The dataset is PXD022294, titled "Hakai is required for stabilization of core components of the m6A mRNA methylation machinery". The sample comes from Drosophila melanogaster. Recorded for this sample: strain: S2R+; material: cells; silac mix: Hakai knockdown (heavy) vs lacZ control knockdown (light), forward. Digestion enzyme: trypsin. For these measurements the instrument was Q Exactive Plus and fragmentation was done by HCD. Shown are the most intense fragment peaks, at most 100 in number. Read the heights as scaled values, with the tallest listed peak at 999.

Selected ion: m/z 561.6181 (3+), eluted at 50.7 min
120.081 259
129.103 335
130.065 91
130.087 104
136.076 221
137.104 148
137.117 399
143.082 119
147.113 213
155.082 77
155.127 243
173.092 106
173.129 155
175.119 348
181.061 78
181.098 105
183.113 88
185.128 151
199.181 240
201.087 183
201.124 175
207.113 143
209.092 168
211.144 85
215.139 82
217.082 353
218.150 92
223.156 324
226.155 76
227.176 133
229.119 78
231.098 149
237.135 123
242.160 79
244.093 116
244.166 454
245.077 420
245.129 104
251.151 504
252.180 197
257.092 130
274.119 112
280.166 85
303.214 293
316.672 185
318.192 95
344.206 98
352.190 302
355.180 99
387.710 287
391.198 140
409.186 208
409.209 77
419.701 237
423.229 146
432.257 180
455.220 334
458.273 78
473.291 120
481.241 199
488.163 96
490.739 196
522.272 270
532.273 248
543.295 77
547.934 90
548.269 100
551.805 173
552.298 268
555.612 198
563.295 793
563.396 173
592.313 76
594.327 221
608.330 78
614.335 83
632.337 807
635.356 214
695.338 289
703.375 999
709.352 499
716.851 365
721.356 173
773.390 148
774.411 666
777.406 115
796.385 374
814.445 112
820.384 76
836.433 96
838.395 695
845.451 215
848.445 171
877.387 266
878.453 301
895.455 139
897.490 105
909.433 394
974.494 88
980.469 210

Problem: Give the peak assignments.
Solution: y1 (175.119); y2 (303.214); y3 (432.257); y5 (632.337); y5^2 (316.672); y6 (703.375); y6^2 (352.190); y7 (774.411); y7^2 (387.710); y8 (845.451); y8^2 (423.229); y9 (974.494); y13^2 (716.851); y14^2 (773.390); b2 (251.151); b4 (481.241); b5 (594.327); b6 (709.352); b6^2 (355.180); b7 (838.395); b7^2 (419.701); b8 (909.433); b8^2 (455.220); b9 (980.469); b9^2 (490.739); y4-H2O (543.295); b7-H2O (820.384); a2 (223.156); parent-H2O^3 (555.612); int AA (143.082); int EA-CO (173.092); int EA (201.087); int LD-CO (201.124); int LT (215.139); int DE-CO (217.082); int LD (229.119); int TE (231.098); int DE (245.077)

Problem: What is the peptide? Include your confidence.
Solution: HLTELDEAAAAEEKR (confidence 0.99)

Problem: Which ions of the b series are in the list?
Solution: b2, b4, b5, b6, b7, b8 and b9.

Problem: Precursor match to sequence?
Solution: Referenced to the computed m/z of 561.6163, the error is +3.2 ppm.

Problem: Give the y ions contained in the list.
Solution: y1, y2, y3, y5, y6, y7, y8, y9, y13 and y14.

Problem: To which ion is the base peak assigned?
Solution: The peak at m/z 703.375 comes from y6, that is, the last 6 residues (AAEEKR), charge 1+.